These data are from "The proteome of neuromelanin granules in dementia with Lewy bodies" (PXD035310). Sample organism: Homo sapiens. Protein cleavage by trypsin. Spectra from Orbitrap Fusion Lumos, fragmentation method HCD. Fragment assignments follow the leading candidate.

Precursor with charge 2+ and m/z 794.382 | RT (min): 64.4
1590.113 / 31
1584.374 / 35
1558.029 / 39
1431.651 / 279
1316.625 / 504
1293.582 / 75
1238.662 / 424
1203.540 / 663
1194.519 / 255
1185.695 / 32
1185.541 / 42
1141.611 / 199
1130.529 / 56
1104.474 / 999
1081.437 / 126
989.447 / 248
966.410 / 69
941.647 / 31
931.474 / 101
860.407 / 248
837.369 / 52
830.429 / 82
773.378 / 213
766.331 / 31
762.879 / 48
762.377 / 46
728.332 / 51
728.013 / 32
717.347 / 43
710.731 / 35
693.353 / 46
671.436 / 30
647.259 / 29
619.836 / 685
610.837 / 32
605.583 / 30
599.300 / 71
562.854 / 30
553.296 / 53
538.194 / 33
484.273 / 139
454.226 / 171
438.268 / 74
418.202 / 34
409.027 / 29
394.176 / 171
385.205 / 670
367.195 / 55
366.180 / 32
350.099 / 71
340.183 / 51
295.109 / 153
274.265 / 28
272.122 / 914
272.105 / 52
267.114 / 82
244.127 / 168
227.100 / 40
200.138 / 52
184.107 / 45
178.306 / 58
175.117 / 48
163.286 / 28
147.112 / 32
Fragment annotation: y1 +K (147.112); y3 +GY (367.195); y4 +S (454.226); y5 +V (553.296); y7 +GY (773.378); y8 +S (860.407); y9 +E (989.447); y10 +D (1104.474); y11 +V (1203.540); y12 +L (1316.625); y13 +D (1431.651); b2 +(cam)-VD (272.122); b3 +L (385.205); b4 +V (484.273); b5 +D (599.300); y11-H2O (1185.541); a2 (244.127)
Candidate sequences: {"(cam)-VDLVDESGYVSGYK": "probable, 90%"}
Calculated monoisotopic mass: 1586.7464 Da
Cleavages seen: 11 of 13
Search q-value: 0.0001
From protein: Tubulin polymerization-promoting protein (TPPP, O94811)
Residues: 193-206
Neutral mass: 1586.749 Da
Order not shown by the fragments: G8-Y9, G12-Y13